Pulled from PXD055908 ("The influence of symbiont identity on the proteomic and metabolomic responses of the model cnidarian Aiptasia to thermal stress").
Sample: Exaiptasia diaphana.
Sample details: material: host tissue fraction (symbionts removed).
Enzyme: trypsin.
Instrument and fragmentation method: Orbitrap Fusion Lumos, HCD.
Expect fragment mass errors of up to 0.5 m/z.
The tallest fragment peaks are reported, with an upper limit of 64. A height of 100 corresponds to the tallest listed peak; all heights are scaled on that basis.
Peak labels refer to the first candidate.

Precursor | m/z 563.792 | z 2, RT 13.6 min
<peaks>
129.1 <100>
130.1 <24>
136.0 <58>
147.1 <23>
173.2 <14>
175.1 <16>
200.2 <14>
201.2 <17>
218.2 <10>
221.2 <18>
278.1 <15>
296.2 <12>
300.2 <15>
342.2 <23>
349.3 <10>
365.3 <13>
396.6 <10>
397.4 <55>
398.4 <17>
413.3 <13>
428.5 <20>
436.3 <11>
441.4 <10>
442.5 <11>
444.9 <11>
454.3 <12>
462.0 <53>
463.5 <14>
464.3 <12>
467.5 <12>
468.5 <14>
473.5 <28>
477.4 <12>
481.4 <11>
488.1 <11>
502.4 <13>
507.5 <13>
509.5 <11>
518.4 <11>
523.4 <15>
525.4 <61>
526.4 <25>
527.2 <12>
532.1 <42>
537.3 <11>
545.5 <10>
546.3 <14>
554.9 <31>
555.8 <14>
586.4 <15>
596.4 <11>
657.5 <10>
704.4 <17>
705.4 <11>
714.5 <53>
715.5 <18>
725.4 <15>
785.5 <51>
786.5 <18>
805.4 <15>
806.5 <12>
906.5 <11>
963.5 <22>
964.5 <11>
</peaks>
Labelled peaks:
* 175.1 = y_1 +R
* 586.4 = y_6
* 657.5 = y_7 +A
* 714.5 = y_8 +G
* 785.5 = y_9 +A
* 462.0 = y_10++ +H
* 342.2 = b_3 +M(+15.99)GH
* 413.3 = b_4 +A
* 554.9 = parent-H2O++
* 715.5 = y_8 isotope
* 786.5 = y_9 isotope
Top candidate: M(+15.99)GHAGAIIAGGR
Estimated confidence: 0.99
Modified residues: oxidation on M1; Explained intensity: 23%; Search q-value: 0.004; Protein match: Succinate--CoA ligase [ADP/GDP-forming] subunit alpha, mitochondrial (A0A913X3Z6); Position in protein: 281-292; Taxon: Exaiptasia diaphana; Residues whose order the peaks leave open: M1-G2, I7-G11